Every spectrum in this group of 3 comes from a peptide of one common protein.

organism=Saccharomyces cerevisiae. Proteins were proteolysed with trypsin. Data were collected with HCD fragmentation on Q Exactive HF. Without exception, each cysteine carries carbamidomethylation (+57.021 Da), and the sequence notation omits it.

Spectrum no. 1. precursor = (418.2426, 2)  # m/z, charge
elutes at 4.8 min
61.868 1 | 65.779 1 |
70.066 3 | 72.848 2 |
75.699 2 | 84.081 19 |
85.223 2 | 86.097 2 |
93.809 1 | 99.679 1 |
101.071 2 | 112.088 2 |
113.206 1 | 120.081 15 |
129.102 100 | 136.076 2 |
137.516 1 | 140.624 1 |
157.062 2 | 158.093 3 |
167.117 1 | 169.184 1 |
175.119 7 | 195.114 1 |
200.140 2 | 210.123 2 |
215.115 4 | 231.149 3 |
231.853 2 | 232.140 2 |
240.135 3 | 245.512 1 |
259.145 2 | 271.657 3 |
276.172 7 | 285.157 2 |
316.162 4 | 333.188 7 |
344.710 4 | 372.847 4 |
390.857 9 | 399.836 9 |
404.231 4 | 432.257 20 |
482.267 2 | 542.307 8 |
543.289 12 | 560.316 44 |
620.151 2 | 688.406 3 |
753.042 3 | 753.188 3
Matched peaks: 175.12 [y1 +R], 232.14 [y2 +G], 333.19 [y3 +T], 432.26 [y4 +V], 560.32 [y5 +Q], 688.41 [y6 +K], 344.71 [y6 2+], 276.17 [b2 +FK], 404.23 [b3 +Q], 158.09 [y1-NH3], 215.12 [y2-NH3], 316.16 [y3-NH3], 542.31 [y5-H2O], 543.29 [y5-NH3], 271.66 [y5-H2O 2+], 259.15 [b2-NH3], 84.08 [imm(K-NH3)], 101.07 [imm(Q)], 112.09 [imm(R-NH3)], 120.08 [imm(F)]
Candidate: FKQVTGR
Probability: 99%

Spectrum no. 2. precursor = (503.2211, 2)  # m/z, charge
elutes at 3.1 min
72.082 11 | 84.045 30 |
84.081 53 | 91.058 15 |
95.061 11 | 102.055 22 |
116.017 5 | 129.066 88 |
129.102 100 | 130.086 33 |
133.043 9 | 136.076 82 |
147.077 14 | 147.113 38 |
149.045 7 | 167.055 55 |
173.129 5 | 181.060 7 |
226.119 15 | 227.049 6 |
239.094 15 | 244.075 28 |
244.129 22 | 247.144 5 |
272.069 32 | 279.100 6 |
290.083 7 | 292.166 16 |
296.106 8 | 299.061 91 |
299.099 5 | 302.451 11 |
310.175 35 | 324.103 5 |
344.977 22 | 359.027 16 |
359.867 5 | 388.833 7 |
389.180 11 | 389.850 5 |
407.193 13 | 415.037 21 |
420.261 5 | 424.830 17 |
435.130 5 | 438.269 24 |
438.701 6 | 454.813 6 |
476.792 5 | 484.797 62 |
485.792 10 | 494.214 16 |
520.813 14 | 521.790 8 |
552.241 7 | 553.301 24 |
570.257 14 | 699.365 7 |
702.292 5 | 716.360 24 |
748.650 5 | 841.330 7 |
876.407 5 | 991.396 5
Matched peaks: 147.11 [y1 +K], 310.18 [y2 +Y], 438.27 [y3 +K], 553.30 [y4 +D], 716.36 [y5 +Y], 876.41 [y6 +C], 438.70 [y6 2+], 290.08 [b2 +EC], 129.10 [y1-H2O], 130.09 [y1-NH3], 292.17 [y2-H2O], 420.26 [y3-H2O], 272.07 [b2-H2O], 435.13 [b3-H2O], 841.33 [b6-H2O], 102.06 [a1], 494.21 [parent-H2O 2+], 407.19 [internal YDK], 570.26 [internal YDKY], 84.05 [imm(E-H2O)], 84.08 [imm(K-NH3)], 133.04 [imm(C(cam))], 136.08 [imm(Y)]
Candidate: ECYDKYK
Probability: 99%

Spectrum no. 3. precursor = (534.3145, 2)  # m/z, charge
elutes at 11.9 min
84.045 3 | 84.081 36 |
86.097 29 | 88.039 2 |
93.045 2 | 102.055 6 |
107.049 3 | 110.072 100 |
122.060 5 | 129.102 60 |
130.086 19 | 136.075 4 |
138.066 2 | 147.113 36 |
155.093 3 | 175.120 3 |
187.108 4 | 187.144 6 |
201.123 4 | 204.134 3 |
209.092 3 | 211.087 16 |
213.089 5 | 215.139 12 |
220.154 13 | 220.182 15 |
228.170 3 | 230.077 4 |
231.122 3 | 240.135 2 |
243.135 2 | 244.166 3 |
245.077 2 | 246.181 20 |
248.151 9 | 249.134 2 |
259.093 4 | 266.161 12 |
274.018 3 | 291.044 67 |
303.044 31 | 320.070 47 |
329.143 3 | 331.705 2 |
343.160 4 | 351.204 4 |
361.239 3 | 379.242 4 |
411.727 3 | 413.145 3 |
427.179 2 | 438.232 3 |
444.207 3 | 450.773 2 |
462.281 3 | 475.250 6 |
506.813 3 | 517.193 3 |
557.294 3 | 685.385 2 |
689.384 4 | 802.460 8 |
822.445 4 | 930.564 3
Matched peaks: 147.11 [y1 +K], 246.18 [y2 +V], 475.25 [y4 +ND], 689.38 [y6 +TI], 802.46 [y7 +L], 930.56 [y8 +K], 266.16 [b2 +HK], 379.24 [b3 +L], 822.45 [b7], 411.73 [b7 2+], 129.10 [y1-H2O], 130.09 [y1-NH3], 228.17 [y2-H2O], 248.15 [b2-H2O], 249.13 [b2-NH3], 462.28 [b4-H2O], 329.14 [internal NDV], 343.16 [internal IND], 444.21 [internal TIND], 84.08 [imm(K-NH3)], 86.10 [imm(L/I)], 88.04 [imm(D)], 110.07 [imm(H)]
Candidate: HKLTINDVK
Probability: 99%

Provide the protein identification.
Tryptophan--tRNA ligase, cytoplasmic (WRS1, Q12109).

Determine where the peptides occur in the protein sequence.
FKQVTGR (67-73), HKLTINDVK (152-160), ECYDKYK (361-367).

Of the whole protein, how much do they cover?
They cover 5% of the protein, 23 of its 432 residues.